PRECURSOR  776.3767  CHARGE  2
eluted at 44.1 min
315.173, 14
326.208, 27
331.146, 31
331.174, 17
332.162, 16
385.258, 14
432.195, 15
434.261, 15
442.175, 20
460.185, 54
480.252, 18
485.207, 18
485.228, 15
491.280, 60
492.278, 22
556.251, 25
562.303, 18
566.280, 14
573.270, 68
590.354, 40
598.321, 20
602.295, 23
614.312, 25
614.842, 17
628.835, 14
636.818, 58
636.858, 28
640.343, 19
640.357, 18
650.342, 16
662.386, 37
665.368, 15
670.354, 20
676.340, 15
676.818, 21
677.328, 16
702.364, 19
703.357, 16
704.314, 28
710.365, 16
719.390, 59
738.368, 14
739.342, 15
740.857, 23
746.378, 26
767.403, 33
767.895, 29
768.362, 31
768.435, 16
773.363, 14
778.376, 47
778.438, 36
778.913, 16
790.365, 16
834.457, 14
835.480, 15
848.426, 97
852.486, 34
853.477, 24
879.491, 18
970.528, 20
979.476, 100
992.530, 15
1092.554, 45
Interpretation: AQMELMEEVGSTVK
Certainty: 0.99
Alternative assignments: none close
Chemical formula: C64H110N16O24S2
Mass error: +4.4 ppm
Explained intensity: 42%
Bonds covered: 10 of 13
Observed mass: 1550.739 Da
Stretches of unproven order: S11-K14
Explained peaks: [(331.146, "b3"), (434.261, "y4"), (442.175, "b4-H2O"), (460.185, "b4"), (491.280, "y5"), (556.251, "b5-NH3"), (573.270, "b5"), (590.354, "y6"), (602.295, "y11-H2O^2"), (676.818, "y12^2"), (702.364, "y7-NH3"), (704.314, "b6"), (719.390, "y7"), (740.857, "y13^2"), (848.426, "y8"), (979.476, "y9"), (1092.554, "y10")]

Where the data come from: The biological material was derived from Phocaeicola dorei CL02T00C15. The digesting enzyme was trypsin. Measured on timsTOF Pro.